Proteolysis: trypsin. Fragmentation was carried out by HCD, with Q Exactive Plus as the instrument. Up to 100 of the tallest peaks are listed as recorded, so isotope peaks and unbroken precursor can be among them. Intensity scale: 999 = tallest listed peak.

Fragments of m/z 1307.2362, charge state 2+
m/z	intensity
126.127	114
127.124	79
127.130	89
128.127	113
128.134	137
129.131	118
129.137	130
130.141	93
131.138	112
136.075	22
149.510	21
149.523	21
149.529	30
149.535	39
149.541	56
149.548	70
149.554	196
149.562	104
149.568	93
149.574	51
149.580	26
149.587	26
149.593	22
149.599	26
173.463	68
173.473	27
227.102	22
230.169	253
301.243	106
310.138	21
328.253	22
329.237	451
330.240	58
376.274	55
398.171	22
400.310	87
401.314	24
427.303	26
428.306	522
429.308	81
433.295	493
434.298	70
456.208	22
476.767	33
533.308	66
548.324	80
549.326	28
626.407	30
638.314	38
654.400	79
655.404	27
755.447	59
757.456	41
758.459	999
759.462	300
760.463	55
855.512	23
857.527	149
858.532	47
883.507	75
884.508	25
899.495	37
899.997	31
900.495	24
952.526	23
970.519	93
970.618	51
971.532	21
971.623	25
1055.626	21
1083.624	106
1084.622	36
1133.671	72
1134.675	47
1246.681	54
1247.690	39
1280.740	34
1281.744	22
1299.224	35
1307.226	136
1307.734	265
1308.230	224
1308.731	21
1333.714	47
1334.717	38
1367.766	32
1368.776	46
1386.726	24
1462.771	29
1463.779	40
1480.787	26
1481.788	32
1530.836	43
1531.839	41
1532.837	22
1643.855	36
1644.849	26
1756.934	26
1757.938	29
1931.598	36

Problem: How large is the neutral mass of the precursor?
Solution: Taking the proton mass 1.00728 off the m/z and then multiplying by 2 gives 2612.458 Da.

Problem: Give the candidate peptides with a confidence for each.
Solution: [TMT6plex]-VVPETQSIYSFYLVPLDGK[TMT6plex]
Posterior probability: 90%
Lower-ranked matches: none found

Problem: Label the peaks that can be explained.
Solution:
376.274  y_1
433.295  y_2
548.324  y_3
758.459  y_5
857.527  y_6
970.618  y_7
1133.671  y_8
1280.740  y_9
1367.766  y_10
1530.836  y_11
329.237  b_1
428.306  b_2
654.400  b_4
755.447  b_5
883.507  b_6
1083.624  b_8
1246.681  b_9
1333.714  b_10
1480.787  b_11
1643.855  b_12
1756.934  b_13
952.526  b_7-18
1462.771  b_11-18
301.243  a_1
400.310  a_2
626.407  a_4
855.512  a_6
1055.626  a_8
1307.226  parent^2
227.102  int. PE
398.171  int. YSF
456.208  int. PETQ
136.075  imm(Y)
230.169  tag ion
126.127  reporter ion
127.124  reporter ion
127.130  reporter ion
128.127  reporter ion
128.134  reporter ion
129.131  reporter ion
129.137  reporter ion
130.141  reporter ion
131.138  reporter ion
330.240  b_1 13C
401.314  a_2 13C
429.308  b_2 13C
434.298  y_2 13C
549.326  y_3 13C
655.404  b_4 13C
759.462  y_5 13C
760.463  y_5 13C2
858.532  y_6 13C
884.508  b_6 13C
971.623  y_7 13C
1084.622  b_8 13C
1134.675  y_8 13C
1247.690  b_9 13C
1281.744  y_9 13C
1307.734  parent^2 13C
1308.230  parent^2 13C2
1308.731  parent^2 13C3
1334.717  b_10 13C
1368.776  y_10 13C
1463.779  b_11-18 13C
1481.788  b_11 13C
1531.839  y_11 13C
1532.837  y_11 13C2
1644.849  b_12 13C
1757.938  b_13 13C

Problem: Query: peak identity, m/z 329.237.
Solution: At m/z 329.237: b_1, corresponding to the first residue (V), charge 1+.

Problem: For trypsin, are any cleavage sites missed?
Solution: Missed cleavages: none.

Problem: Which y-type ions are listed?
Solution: y1, y2, y3, y5, y6, y7, y8, y9, y10 and y11.